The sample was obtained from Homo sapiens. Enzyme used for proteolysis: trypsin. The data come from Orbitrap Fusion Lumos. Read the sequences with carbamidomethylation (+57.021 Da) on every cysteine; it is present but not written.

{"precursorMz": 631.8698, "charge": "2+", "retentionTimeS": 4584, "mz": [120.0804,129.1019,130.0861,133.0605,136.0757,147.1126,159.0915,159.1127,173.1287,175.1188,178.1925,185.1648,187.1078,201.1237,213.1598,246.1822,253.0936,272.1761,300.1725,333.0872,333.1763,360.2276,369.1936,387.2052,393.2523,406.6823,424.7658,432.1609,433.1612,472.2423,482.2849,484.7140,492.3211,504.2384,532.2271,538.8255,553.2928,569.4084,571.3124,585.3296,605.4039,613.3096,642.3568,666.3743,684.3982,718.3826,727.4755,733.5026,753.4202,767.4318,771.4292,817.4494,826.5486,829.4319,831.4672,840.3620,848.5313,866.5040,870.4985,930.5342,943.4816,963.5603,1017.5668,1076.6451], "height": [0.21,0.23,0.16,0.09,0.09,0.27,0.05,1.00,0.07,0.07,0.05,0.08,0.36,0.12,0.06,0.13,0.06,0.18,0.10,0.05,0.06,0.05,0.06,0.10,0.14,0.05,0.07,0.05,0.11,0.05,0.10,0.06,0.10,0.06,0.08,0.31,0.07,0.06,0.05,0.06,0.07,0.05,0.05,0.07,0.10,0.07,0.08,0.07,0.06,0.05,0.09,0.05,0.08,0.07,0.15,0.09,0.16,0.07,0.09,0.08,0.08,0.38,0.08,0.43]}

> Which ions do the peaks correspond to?
147.1126 y1; 246.1822 y2; 393.2523 y3; 492.3211 y4; 605.4039 y5; 733.5026 y6; 848.5313 y7; 424.7658 y7++; 963.5603 y8; 482.2849 y8++; 1076.6451 y9; 538.8255 y9++; 187.1078 b2; 771.4292 b7; 870.4985 b8; 1017.5668 b9; 129.1019 y1-H2O; 130.0861 y1-NH3; 753.4202 b7-H2O; 159.1127 a2; 185.1648 internal VL-CO; 213.1598 internal VL; 360.2276 internal LVF; 472.2423 internal LDDK; 120.0804 Imm-F

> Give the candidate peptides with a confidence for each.
SVLDDKLVFVK
Match confidence: high